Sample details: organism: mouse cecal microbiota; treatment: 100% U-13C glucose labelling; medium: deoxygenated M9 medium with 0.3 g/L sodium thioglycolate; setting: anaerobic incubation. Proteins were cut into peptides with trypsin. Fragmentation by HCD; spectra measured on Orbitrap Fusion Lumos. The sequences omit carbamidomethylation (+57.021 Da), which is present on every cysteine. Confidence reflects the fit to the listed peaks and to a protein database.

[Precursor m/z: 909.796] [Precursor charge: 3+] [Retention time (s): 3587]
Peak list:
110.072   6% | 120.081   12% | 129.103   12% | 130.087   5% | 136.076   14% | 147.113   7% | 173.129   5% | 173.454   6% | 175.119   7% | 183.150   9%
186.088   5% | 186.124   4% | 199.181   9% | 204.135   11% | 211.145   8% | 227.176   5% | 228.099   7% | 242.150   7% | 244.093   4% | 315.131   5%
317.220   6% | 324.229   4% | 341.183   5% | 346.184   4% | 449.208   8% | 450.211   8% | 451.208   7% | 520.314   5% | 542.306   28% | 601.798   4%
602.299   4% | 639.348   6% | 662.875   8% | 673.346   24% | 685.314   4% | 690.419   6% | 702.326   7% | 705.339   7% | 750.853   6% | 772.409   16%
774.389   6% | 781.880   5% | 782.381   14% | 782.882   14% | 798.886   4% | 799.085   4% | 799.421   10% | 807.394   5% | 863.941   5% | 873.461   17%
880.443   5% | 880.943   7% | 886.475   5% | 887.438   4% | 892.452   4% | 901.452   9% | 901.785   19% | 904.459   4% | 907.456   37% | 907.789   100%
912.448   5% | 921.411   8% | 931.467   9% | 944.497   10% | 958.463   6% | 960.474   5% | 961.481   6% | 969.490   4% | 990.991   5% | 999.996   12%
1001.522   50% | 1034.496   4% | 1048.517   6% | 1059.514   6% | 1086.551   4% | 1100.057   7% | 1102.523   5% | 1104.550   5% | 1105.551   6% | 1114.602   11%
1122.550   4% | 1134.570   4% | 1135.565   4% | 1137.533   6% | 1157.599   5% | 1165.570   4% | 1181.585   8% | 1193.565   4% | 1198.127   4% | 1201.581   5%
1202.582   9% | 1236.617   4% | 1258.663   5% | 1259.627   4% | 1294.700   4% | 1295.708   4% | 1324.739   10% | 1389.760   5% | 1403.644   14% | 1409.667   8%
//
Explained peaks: 110.072 imm. H, 136.076 imm. Y, 175.119 y1, 242.150 internal IGA, 324.229 internal PLI, 346.184 y4, 542.306 y6, 662.875 y14^2, 673.346 y7, 702.326 b13^2, 750.853 b14^2, 798.886 b15-NH3^2, 807.394 b15^2, 863.941 b16^2, 873.461 y9, 892.452 b17^2, 944.497 y10, 958.463 b9, 969.490 b19-H2O^2, 1001.522 y11, 1059.514 b10, 1114.602 y12, 1324.739 y14, 1403.644 b13
Peptide: TYHGTVIDATTNEPLIGATVMPVGGGR
Posterior probability: 99%
Modified residues: none | Chemical formula: C118H191N33O39S | Bonds covered: 12 of 26 | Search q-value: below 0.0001 | Residues the ladder does not order: T1-A9, T11-E13, T19-V20, P22-V23